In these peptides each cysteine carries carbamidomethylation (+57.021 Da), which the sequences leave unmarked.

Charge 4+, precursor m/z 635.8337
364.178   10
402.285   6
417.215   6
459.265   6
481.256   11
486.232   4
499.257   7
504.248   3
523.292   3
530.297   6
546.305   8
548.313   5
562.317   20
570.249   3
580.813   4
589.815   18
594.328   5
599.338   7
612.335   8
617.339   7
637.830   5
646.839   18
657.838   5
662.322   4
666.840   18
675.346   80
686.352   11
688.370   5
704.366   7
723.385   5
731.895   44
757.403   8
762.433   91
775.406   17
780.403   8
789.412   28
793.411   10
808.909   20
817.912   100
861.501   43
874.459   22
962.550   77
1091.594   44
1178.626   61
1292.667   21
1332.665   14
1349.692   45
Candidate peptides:
- LYSIASSALGDLGNSETVSLCVKR: 0.99
Modified residues: only the fixed ones
Theoretical neutral mass: 2539.2952 Da
Intensity explained: 89%
Cleavages seen: 14 of 23
Measured neutral mass: 2539.306 Da
Explained peaks: y3 (402.285), b4-H2O (459.265), b5-H2O (530.297), y9++ (546.305), b5 (548.313), y4 (562.317), y10-H2O++ (580.813), y10++ (589.815), b6-H2O (617.339), y11-H2O++ (637.830), y11++ (646.839), y12-NH3++ (666.840), y12++ (675.346), b7-H2O (704.366), y13-NH3++ (723.385), y13++ (731.895), y6 (762.433), b8-H2O (775.406), y14-H2O++ (780.403), y14++ (789.412), b8 (793.411), y15-H2O++ (808.909), y15++ (817.912), y7 (861.501), y16++ (874.459), y8 (962.550), y9 (1091.594), y10 (1178.626), y11 (1292.667), y12-NH3 (1332.665), y12 (1349.692)

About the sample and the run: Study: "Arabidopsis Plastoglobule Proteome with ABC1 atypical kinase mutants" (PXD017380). The sample was obtained from Arabidopsis thaliana. Recorded for this sample: strain: Col-0; time: 2.5 weeks growth; medium: soil, 16 hour photoperiod. The protein sample was treated with trypsin for digestion. Note that the instrument was Q Exactive.